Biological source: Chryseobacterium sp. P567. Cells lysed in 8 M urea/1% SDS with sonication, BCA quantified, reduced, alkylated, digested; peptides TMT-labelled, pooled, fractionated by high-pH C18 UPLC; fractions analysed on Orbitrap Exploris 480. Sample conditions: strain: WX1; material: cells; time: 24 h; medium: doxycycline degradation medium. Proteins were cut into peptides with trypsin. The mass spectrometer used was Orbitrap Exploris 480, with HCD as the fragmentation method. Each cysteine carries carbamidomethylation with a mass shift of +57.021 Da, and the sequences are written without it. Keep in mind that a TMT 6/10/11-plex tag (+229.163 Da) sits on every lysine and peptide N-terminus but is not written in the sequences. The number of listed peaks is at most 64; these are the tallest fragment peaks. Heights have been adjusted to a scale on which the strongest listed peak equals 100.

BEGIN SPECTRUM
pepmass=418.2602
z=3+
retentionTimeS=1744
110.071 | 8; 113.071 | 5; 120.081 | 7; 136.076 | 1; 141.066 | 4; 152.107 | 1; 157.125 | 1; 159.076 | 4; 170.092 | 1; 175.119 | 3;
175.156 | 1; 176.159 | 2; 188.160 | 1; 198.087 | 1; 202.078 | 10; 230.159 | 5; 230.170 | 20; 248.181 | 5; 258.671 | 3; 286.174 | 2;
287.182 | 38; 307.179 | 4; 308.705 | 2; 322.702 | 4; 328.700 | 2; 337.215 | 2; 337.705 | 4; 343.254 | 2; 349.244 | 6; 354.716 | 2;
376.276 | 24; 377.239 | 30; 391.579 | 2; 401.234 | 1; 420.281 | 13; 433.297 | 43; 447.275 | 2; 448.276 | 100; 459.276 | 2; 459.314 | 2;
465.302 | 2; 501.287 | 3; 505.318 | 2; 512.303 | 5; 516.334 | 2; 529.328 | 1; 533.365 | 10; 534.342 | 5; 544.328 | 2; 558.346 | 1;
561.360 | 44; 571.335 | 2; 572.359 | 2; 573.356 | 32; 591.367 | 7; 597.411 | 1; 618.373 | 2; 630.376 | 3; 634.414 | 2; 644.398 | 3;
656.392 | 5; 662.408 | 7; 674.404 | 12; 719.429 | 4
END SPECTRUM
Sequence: FALTGTGK (confidence 99%)
Modified residues: only the fixed ones
Chemical formula: C52[13C]8H99N11[15N]2O15
Error: -0.4 ppm
Bond coverage: 7 of 7
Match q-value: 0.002
Observed mass: 1251.759 Da
Residues the ladder does not order: none
Peak annotations:
376.276: y1
433.297: y2
534.342: y3
591.367: y4
377.239: b1
448.276: b2
561.360: b3
662.408: b4
719.429: b5
516.334: y3-H2O
258.671: y3-H2O++
573.356: y4-H2O
287.182: y4-H2O++
674.404: y5-H2O
337.705: y5-H2O++
644.398: b4-H2O
349.244: a1
420.281: a2
533.365: a3
634.414: a4
141.066: int TG-H2O
159.076: int TG
286.174: int ALT
120.081: imm F
230.170: intact tag